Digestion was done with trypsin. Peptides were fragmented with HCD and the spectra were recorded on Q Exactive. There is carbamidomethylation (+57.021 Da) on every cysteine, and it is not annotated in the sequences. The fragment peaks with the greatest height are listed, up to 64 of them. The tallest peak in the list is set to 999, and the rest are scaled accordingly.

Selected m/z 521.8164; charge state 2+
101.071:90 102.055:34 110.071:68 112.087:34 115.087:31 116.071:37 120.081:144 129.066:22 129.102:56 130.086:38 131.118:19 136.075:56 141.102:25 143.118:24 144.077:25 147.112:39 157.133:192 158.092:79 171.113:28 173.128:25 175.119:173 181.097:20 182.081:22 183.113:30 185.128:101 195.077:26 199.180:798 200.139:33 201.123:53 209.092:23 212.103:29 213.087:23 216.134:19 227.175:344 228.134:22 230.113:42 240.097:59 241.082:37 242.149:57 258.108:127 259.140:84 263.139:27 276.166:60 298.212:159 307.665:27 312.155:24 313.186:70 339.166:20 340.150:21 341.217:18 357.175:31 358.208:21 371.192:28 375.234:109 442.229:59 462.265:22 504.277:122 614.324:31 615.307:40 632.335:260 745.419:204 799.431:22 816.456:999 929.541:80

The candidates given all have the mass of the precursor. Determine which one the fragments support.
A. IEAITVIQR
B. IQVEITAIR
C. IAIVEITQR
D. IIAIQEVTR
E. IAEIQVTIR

D fits best. Matching b and y ions: 2 for A, 4 for B, 5 for C, 10 for D and 3 for E.

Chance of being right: 0.99
Fragment matches: 816.456 y7 | 199.180 a2 | 227.175 b2 | 632.335 y5 | 745.419 y6 | 157.133 int(IA-CO) | 175.119 y1 | 298.212 b3 | 258.108 int(QE) | 504.277 y4 | 375.234 y3 | 185.128 int(IA) | 101.071 immonium Q | 259.140 y2-NH3 | 929.541 y8 | 158.092 y1-NH3 | 313.186 int(AIQ) | 276.166 y2 | 442.229 int(AIQE) | 240.097 int(QE-H2O) | 242.149 int(IQ) | 201.123 int(VT) | 230.113 int(QE-CO) | 615.307 y5-NH3 | 112.087 immonium R-NH3 | 102.055 immonium E | 357.175 int(QEV) | 614.324 y5-H2O | 183.113 int(VT-H2O) | 371.192 int(IQE) | 307.665 y5-H2O 2+ | 173.128 int(VT-CO) | 799.431 y7-NH3 | 358.208 y3-NH3 | 339.166 int(QEV-H2O)